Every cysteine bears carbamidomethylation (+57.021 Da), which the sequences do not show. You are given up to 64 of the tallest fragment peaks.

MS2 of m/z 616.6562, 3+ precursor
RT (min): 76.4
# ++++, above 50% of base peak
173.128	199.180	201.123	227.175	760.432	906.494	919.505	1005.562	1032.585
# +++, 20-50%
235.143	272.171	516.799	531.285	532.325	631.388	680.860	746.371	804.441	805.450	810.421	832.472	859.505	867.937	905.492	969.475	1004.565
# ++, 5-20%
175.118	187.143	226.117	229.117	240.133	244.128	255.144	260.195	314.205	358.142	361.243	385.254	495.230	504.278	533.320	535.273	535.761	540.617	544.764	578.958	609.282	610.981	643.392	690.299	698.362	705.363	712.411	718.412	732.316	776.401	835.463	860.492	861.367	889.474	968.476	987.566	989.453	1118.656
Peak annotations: y1 = 175.12, y2 = 272.17, y3 = 385.25, y4 = 532.33, y5 = 631.39, y6 = 760.43, y7 = 859.51, y11++ = 680.86, y12++ = 746.37, y13++ = 810.42, y13+++ = 540.62, y14++ = 867.94, y14+++ = 578.96, b2 = 229.12, b6 = 732.32, b7 = 861.37, b8 = 989.45, b8++ = 495.23, b9++ = 544.76, b10++ = 609.28, y2-NH3 = 255.14, b9-H2O++ = 535.76, a2 = 201.12, prec-NH3+++ = 610.98
Putative peptide: LDKMDEEKVEVFLPR (99%)
Monoisotopic mass: 1846.9499 Da
Error: -1.7 ppm
Intensity explained: 36%
Residues the ladder does not order: D5-E6
Likely interfering peptide: SLLSSLDELKK, charge 2, m/z 616.86; its peaks: b3 = 314.21, y7 = 832.47, y8 = 919.51, y9 = 1032.59

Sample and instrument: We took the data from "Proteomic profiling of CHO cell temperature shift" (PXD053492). The material is from Cricetulus griseus. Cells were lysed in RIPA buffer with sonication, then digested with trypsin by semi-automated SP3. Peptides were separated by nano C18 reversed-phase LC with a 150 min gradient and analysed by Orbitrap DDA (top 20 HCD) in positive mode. Cleavage enzyme: trypsin. Run on Orbitrap Eclipse, fragmented with HCD.